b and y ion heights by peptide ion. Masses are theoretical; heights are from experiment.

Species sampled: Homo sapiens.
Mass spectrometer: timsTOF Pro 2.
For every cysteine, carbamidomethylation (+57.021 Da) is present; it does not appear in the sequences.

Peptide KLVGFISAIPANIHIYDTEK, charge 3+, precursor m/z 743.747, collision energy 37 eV
mz=276.16 int=46 "y2"
mz=341.25 int=70 "b3"
mz=377.20 int=37 "y3"
mz=398.28 int=90 "b4"
mz=408.75 int=12 "b8^2"
mz=453.22 int=78 "y7^2"
mz=465.29 int=100 "b9^2"
mz=492.23 int=45 "y4"
mz=509.76 int=78 "y8^2"
mz=513.82 int=13 "b10^2"
mz=545.34 int=61 "b5"
mz=566.79 int=57 "y9^2"
mz=606.36 int=46 "b12^2"
mz=650.83 int=98 "y11^2"
mz=655.29 int=74 "y5"
mz=658.43 int=68 "b6"
mz=731.43 int=35 "b14^2"
mz=742.89 int=40 "y13^2"
mz=745.46 int=77 "b7"
mz=768.38 int=17 "y6"
mz=786.41 int=55 "y14^2"
mz=787.97 int=52 "b15^2"
mz=816.50 int=27 "b8"
mz=842.95 int=91 "y15^2"
mz=905.44 int=56 "y7"
mz=929.58 int=13 "b9"
mz=944.99 int=40 "y17^2"
mz=1018.52 int=52 "y8"
mz=1097.67 int=20 "b11"
mz=1132.56 int=62 "y9"
mz=1203.60 int=13 "y10"
mz=1211.71 int=13 "b12"
mz=1300.65 int=67 "y11"
mz=1324.80 int=16 "b13"
mz=1413.74 int=12 "y12"
mz=1484.77 int=26 "y13"

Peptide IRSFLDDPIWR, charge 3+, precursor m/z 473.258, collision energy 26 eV
mz=270.19 int=47 "b2"
mz=286.17 int=88 "y4^2"
mz=357.22 int=44 "b3"
mz=361.20 int=93 "y2"
mz=424.22 int=64 "b7^2"
mz=474.28 int=100 "y3"
mz=504.29 int=22 "b4"
mz=571.34 int=78 "y4"
mz=617.38 int=22 "b5"
mz=686.36 int=19 "y5"
mz=732.40 int=75 "b6"
mz=801.39 int=44 "y6"
mz=847.43 int=71 "b7"

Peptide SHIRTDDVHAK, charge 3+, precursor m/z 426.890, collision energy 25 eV
mz=225.10 int=23 "b2"
mz=355.21 int=65 "y3"
mz=413.20 int=54 "b7^2"
mz=462.73 int=81 "b8^2"
mz=471.24 int=25 "y8^2"
mz=527.79 int=34 "y9^2"
mz=569.30 int=26 "y5"
mz=596.32 int=100 "y10^2"
mz=710.36 int=55 "b6"
mz=825.38 int=39 "b7"
mz=924.45 int=59 "b8"

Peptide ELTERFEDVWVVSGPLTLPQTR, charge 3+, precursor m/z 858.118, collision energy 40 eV
mz=404.23 int=31 "y3"
mz=463.28 int=54 "y8^2"
mz=501.28 int=43 "y4"
mz=614.36 int=29 "y5"
mz=653.31 int=32 "b10^2"
mz=715.41 int=38 "y6"
mz=776.39 int=14 "b6"
mz=828.49 int=17 "y7"
mz=905.44 int=18 "b7"
mz=925.55 int=82 "y8"
mz=982.57 int=14 "y9"
mz=1069.60 int=58 "y10"
mz=1119.53 int=100 "b9"
mz=1168.67 int=46 "y11"
mz=1305.61 int=67 "b10"
mz=1404.68 int=60 "b11"
mz=1503.75 int=61 "b12"

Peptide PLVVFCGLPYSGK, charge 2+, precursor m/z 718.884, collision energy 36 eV
mz=211.14 int=21 "b2"
mz=291.17 int=28 "y3"
mz=310.21 int=99 "b3"
mz=409.28 int=45 "b4"
mz=454.23 int=10 "y4"
mz=551.28 int=100 "y5"
mz=556.35 int=42 "b5"
mz=664.37 int=29 "y6"
mz=721.39 int=70 "y7"
mz=881.42 int=49 "y8"
mz=886.49 int=31 "b8"
mz=1028.49 int=67 "y9"
mz=1127.56 int=62 "y10"
mz=1226.62 int=59 "y11"
mz=1339.71 int=72 "y12"

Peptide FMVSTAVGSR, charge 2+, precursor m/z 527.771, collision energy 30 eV
mz=279.12 int=39 "b2"
mz=319.17 int=37 "y3"
mz=418.24 int=11 "y4"
mz=489.28 int=52 "y5"
mz=590.33 int=100 "y6"
mz=677.36 int=58 "y7"
mz=776.43 int=100 "y8"
mz=907.47 int=21 "y9"

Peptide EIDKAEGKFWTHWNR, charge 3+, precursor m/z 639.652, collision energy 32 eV
mz=243.13 int=66 "b2"
mz=289.16 int=19 "y2"
mz=306.65 int=100 "y4^2"
mz=475.24 int=59 "y3"
mz=523.75 int=59 "y7^2"
mz=557.29 int=17 "b5"
mz=587.80 int=51 "y8^2"
mz=602.80 int=89 "b10^2"
mz=612.30 int=31 "y4"
mz=616.31 int=61 "y9^2"
mz=653.33 int=77 "b11^2"
mz=680.83 int=17 "y10^2"
mz=713.35 int=47 "y5"
mz=716.35 int=84 "y11^2"
mz=780.40 int=14 "y12^2"
mz=837.91 int=14 "y13^2"
mz=871.45 int=71 "b8"
mz=899.43 int=56 "y6"
mz=1046.50 int=14 "y7"
mz=1174.59 int=16 "y8"
mz=1231.61 int=59 "y9"

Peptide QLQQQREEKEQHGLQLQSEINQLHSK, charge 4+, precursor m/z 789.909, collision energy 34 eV
mz=370.21 int=45 "b3"
mz=371.20 int=54 "y3"
mz=456.24 int=31 "b7^2"
mz=592.31 int=46 "y10^2"
mz=612.35 int=10 "y5"
mz=648.85 int=9 "y11^2"
mz=726.39 int=19 "y6"
mz=781.89 int=100 "b12^2"
mz=839.47 int=45 "y7"
mz=911.47 int=11 "b7"
mz=930.97 int=37 "b15^2"
mz=968.52 int=9 "y8"
mz=1055.55 int=44 "y9"
mz=1159.58 int=67 "b19^2"

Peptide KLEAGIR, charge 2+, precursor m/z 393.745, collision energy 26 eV
mz=371.23 int=10 "b3"
mz=416.26 int=96 "y4"
mz=442.27 int=9 "b4"
mz=499.29 int=4 "b5"
mz=545.30 int=100 "y5"
mz=658.39 int=84 "y6"